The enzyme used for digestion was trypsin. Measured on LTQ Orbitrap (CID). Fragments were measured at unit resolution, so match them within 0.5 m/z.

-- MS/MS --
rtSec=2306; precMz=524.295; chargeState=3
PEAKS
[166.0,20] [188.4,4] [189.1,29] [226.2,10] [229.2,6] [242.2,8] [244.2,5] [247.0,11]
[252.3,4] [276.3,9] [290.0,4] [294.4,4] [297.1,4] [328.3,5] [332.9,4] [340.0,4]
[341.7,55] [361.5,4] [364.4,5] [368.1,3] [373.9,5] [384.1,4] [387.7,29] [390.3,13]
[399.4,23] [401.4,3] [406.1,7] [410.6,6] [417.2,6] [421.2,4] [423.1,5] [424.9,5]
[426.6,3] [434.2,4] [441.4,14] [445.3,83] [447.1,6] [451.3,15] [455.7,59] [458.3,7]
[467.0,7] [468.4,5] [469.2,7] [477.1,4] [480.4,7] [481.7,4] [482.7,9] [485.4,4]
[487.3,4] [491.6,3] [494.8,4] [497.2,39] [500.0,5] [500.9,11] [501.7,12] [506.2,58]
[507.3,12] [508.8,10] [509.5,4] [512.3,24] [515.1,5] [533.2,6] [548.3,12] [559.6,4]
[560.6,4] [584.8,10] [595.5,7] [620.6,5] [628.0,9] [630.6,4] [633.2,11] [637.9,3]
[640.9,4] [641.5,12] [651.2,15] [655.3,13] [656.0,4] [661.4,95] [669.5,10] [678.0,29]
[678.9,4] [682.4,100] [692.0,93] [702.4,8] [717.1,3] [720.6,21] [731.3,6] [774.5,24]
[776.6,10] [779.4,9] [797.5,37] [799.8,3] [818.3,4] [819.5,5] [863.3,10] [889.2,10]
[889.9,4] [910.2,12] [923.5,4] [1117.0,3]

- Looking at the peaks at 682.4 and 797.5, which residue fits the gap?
  Gap 115.1: aspartate (D), residue mass 115.0.

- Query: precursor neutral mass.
  1569.863 Da, from (m/z − 1.00728) × 3.

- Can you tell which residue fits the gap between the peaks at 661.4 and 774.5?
  Taking the difference yields 113.1, in agreement with leucine or isoleucine (L/I), residue mass 113.1.

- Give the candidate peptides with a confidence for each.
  {"SHLPIIIDPSHATGL": 0.98}

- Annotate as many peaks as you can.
    189.1 y2
  682.4 y7
  341.7 y7(2+)
  797.5 y8
  399.4 y8(2+)
  455.7 y9(2+)
  512.3 y10(2+)
  548.3 b5
  661.4 b6
  774.5 b7
  387.7 b7(2+)
  445.3 b8(2+)
  641.5 b12(2+)
  692.0 b13(2+)
  720.6 b14(2+)
  390.3 y8-18(2+)
  417.2 b4-18

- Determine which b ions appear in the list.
  b5, b6, b7, b8, b12, b13 and b14.

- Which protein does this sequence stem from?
  3-deoxy-7-phosphoheptulonate synthase (aroF, A0A1F2PIE3, Acetobacterium wieringae), residues 261 to 275.

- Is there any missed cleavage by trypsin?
  None present.

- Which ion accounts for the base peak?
  Peak m/z 682.4 -> y7: the last 7 residues (PSHATGL), charge 1+.